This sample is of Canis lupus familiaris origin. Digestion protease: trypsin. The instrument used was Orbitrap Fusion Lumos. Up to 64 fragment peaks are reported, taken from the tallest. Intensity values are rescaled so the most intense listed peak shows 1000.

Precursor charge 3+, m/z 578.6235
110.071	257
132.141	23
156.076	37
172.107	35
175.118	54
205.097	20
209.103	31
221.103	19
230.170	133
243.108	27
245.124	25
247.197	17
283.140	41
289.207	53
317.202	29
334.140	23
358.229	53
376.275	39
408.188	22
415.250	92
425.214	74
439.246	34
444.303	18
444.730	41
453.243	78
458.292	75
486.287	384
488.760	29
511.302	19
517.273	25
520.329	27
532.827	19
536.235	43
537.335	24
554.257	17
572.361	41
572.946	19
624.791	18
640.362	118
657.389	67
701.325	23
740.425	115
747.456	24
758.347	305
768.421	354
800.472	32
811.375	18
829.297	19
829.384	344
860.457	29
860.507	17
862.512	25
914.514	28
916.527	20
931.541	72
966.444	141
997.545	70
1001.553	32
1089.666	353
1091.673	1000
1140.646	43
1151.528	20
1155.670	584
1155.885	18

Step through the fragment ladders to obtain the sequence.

Since the precursor at m/z 578.6235 has charge 3+, its neutral mass is 1732.849 Da.

y ladder (C-terminus first), start = water + proton (19.018):
y1 175.118: +156.100 = R
y3 425.214: +250.096 = a gap that may be C + F, or S + Y (this step gives no order)
y4 554.257: +129.043 = E
y5 701.325: +147.068 = F
y6 758.347: +57.022 = G
y7 829.384: +71.037 = A
y8 966.444: +137.060 = H
y10 1151.528: +185.084 = a gap that may be A + N, or G + Q (this step gives no order)
Step from the last y ion to MH+: 582.33 = a gap (residues unknown)

b-ion ladder, read starting at the N-terminus, from a single proton (1.007):
b1 358.229: +357.222 = Q with the terminal +229.16
b2 415.250: +57.021 = G
b3 486.287: +71.037 = A
b5 640.362: +154.075 = a gap that may be G + P (this step gives no order)
b6 768.421: +128.059 = Q

Between the cleavages of b 486.287 and y 1151.528, by the precursor mass: 97.05 = P
Between the cleavages of b 640.362 and y 1151.528, by the precursor mass: 57.03 = G

The steps fix (+229.16)-QGAPGQHAGFE<250.096>R, where a mass stands for residues that they leave open.

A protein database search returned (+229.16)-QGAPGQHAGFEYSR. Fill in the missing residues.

The gap of 250.096 is YS, calculated 250.095.
Its calculated mass is 1732.848 Da, and the precursor gives 1732.849.

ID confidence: 0.99
Annotation: [(175.118, "y1"), (425.214, "y3"), (554.257, "y4"), (701.325, "y5"), (758.347, "y6"), (829.384, "y7"), (966.444, "y8"), (1151.528, "y10"), (624.791, "y11^2+"), (358.229, "b1"), (415.250, "b2"), (486.287, "b3"), (640.362, "b5"), (768.421, "b6"), (453.243, "b7^2+"), (488.760, "b8^2+"), (517.273, "b9^2+"), (245.124, "y2-NH3"), (408.188, "y3-NH3"), (811.375, "y7-H2O"), (444.730, "b7-NH3^2+"), (458.292, "a3"), (740.425, "a6"), (572.946, "parent-NH3^3+"), (205.097, "int. GF"), (209.103, "int. HA"), (283.140, "int. PGQ"), (334.140, "int. GFE"), (110.071, "H immonium"), (230.170, "whole tag")]